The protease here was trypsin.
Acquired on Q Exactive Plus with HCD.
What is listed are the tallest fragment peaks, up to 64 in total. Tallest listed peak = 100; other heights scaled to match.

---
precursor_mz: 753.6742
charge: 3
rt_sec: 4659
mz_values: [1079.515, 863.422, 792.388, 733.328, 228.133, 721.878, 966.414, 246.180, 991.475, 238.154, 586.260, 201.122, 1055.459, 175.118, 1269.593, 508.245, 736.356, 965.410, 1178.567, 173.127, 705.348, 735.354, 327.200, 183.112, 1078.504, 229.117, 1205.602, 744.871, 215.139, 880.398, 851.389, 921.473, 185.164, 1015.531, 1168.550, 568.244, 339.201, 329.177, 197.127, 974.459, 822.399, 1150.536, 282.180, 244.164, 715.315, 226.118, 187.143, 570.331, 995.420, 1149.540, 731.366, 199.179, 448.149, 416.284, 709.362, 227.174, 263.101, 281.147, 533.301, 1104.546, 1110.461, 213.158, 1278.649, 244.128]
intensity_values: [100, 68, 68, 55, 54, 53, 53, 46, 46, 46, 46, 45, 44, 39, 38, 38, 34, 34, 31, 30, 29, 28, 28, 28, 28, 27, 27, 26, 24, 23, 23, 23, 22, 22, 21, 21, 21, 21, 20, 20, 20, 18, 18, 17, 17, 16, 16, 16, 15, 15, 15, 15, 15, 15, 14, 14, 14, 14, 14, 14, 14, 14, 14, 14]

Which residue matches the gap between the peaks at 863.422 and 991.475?
Peak-to-peak difference 128.053; matches glutamine (Q), residue mass 128.059.

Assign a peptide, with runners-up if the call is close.
HTM[Oxidation]TVFFDDGTQASC[Carbamidomethyl]EAVVK
Posterior probability: 0.99
Next best: -

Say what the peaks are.
- y3(2+), 173.127
- y2, 246.180
- y4, 416.284
- int ASC[Carbamidomethyl]E, 448.149
- b5-18, 568.244
- b5, 586.260
- y6, 705.348
- b6-18, 715.315
- b6, 733.328
- y7, 792.388
- y8, 863.422
- b7, 880.398
- y9-17, 974.459
- y9, 991.475
- b8, 995.420
- b9, 1110.461
- y11, 1149.540
- y11 isotope, 1150.536

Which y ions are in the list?
y2, y3, y4, y6, y7, y8, y9 and y11.

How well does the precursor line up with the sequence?
Calculated m/z: 753.6734; error: +1.1 ppm.

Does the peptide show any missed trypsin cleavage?
Zero.

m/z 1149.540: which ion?
At m/z 1149.540: y11, corresponding to the last 11 residues (GTQASCEAVVK), charge 1+.